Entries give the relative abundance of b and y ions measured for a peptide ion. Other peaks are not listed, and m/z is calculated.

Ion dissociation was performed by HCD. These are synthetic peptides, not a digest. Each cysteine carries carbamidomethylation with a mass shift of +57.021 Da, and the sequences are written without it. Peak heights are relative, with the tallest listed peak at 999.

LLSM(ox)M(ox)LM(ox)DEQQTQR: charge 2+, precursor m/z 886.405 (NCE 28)
175.12 484 y1
227.18 350 b2
303.18 497 y2
314.21 192 b3
404.23 999 y3
461.24 134 b4
532.28 672 y4
582.77 49 y9^2
608.28 262 b5
656.29 278 y10^2
660.34 688 y5
729.80 389 y11^2
773.32 918 y12^2
789.38 574 y6
829.86 178 y13^2
868.40 98 b7
904.41 961 y7
983.42 68 b8
1051.45 931 y8
1112.47 68 b9
1164.53 605 y9
1240.53 54 b10
1311.57 324 y10
1368.58 36 b11
1458.60 36 y11
1545.63 117 y12
1597.69 13 b13

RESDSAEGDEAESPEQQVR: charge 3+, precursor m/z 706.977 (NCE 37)
175.12 264 y1
274.19 87 y2
286.15 53 b2
378.70 380 y6^2
388.16 73 b7^2
402.25 110 y3
422.22 96 y7^2
488.21 261 b4
530.30 324 y4
575.24 198 b5
646.28 465 b6
659.35 225 y5
756.40 999 y6
775.32 410 b7
832.34 188 b8
843.43 729 y7
947.37 718 b9
972.47 411 y8
1043.51 154 y9
1076.41 380 b10
1147.45 123 b11
1172.55 53 y10
1276.49 105 b12

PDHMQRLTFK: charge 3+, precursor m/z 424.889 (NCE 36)
147.11 999 y1
213.09 315 b2
294.18 336 y2
350.15 223 b3
383.18 275 b6^2
395.23 119 y3
439.72 87 b7^2
462.26 142 y7^2
490.24 100 b8^2
530.79 417 y8^2
664.41 300 y5
792.47 566 y6
923.51 926 y7

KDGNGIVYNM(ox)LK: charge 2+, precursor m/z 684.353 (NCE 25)
147.11 7 y1
244.13 6 b2
260.20 5 y2
407.23 2 y3
415.19 2 b4
481.24 3 b9^2
521.28 4 y4
554.76 6 b10^2
585.30 10 b6
684.34 999 y5
783.41 20 y6
847.43 4 b8
896.49 3 y7
953.51 8 y8
961.47 2 b9
1108.51 3 b10
1124.58 10 y10
1221.59 8 b11
1239.60 15 y11

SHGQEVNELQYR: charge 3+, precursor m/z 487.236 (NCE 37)
175.12 414 y1
225.10 806 b2
270.11 61 b5^2
282.12 191 b3
338.18 405 y2
410.18 507 b4
466.24 999 y3
539.22 969 b5
579.32 737 y4
638.29 206 b6
708.37 384 y5
752.33 122 b7
822.41 575 y6
881.37 74 b8

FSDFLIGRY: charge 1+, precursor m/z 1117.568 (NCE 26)
395.20 31 y3
497.20 30 b4
508.29 16 y4
610.29 87 b5
621.37 18 y5
723.37 53 b6
768.44 999 y6
883.47 67 y7
936.49 167 b8

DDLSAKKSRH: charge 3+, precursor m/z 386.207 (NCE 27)
156.08 739 y1
231.06 227 b2
328.20 108 y5^2
363.72 168 y6^2
399.21 133 y3
407.24 999 y7^2
463.78 819 y8^2
501.27 50 b9^2
521.29 313 y9^2
527.30 193 y4

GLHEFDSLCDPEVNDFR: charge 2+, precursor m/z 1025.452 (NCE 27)
175.12 78 y1
308.17 427 b3
322.19 487 y2
437.21 463 y3
551.26 107 y4
584.28 193 b5
650.33 96 y5
699.31 250 b6
786.34 103 b7
876.42 999 y7
899.43 162 b8
940.40 444 y15^2
991.45 167 y8
996.94 15 y16^2
1059.46 82 b9
1151.48 299 y9
1174.48 419 b10
1264.56 100 y10
1351.59 218 y11
1400.58 25 b12
1466.62 172 y12
1499.65 42 b13
1613.69 261 y13
1728.72 72 b15
1742.73 134 y14
1875.79 17 b16

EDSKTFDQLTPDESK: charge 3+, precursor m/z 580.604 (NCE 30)
147.11 28 y1
234.14 127 y2
245.08 31 b2
288.14 170 y5^2
332.11 16 b3
338.66 77 y6^2
363.19 98 y3
460.20 11 b4
476.21 11 b8^2
478.21 104 y4
561.25 23 b5
575.27 999 y5
583.27 18 b10^2
676.31 503 y6
689.31 11 b12^2
704.85 6 y12^2
708.32 18 b6
748.37 33 y13^2
789.40 127 y7
805.88 17 y14^2
823.35 76 b7
951.41 97 b8
1032.48 6 y9
1064.49 15 b9
1179.55 4 y10
1280.60 4 y11

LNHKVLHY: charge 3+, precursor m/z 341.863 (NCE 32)
182.08 363 y1
228.13 27 b2
319.14 999 y2
330.20 17 y5^2
398.73 254 y6^2
432.22 218 y3
455.75 87 y7^2
493.29 27 b4
531.29 134 y4
592.36 73 b5
659.39 287 y5

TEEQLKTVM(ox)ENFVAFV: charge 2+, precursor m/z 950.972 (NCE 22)
118.09 7 y1
231.10 38 b2
265.15 358 y2
336.19 186 y3
360.14 38 b3
435.26 82 y4
465.25 13 b8^2
488.20 59 b4
582.33 30 y5
601.28 140 b5
660.31 261 b11^2
696.37 23 y6
729.38 77 b6
733.85 999 b12^2
783.38 613 b13^2
818.90 988 b14^2
825.41 25 y7
830.43 25 b7
835.93 17 y14^2
892.43 354 b15^2
929.49 67 b8
972.45 27 y8
1071.52 10 y9
1076.53 64 b9
1172.57 11 y10
1205.57 69 b10
1300.66 42 y11
1319.61 64 b11
1413.74 15 y12
1466.68 79 b12
1565.75 134 b13
1636.79 101 b14

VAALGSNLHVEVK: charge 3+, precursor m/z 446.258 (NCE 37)
147.11 394 y1
171.11 999 b2
242.15 270 b3
246.18 452 y2
306.18 37 y5^2
362.72 25 y6^2
375.22 159 y3
412.26 3 b5
419.74 40 y7^2
463.26 84 y8^2
474.29 260 y4
491.77 161 y9^2
548.31 49 y10^2
583.83 7 y11^2
611.35 343 y5
724.44 96 y6
838.48 63 y7
863.47 7 b9
925.51 62 y8
982.53 265 y9
1095.62 28 y10